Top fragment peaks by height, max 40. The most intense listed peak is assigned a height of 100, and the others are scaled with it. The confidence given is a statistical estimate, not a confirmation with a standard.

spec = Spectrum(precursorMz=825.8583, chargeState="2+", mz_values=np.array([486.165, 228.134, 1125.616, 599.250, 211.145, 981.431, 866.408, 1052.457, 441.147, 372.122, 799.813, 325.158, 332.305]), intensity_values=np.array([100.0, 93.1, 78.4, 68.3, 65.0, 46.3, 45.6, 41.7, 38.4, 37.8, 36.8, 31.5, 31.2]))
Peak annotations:
228.13	int(LN)
372.12	b3
486.17	b4
599.25	b5
866.41	y8
981.43	y9
1052.46	y10
Top hit: C[+39.9949]DLNLADFNSENAGK
Est. probability: 40%

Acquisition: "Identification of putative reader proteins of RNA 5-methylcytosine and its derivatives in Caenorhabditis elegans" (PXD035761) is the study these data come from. Sample: Caenorhabditis elegans. Experimental condition: material: whole worm lysate, RNA bait pulldown; time: gravid adult; medium: NGM plates with E. coli HB101. The peptides come from proteins digested with trypsin. The mass spectrometer was Q Exactive. Fragments with a clear isotope pattern were recalculated as singly charged ions.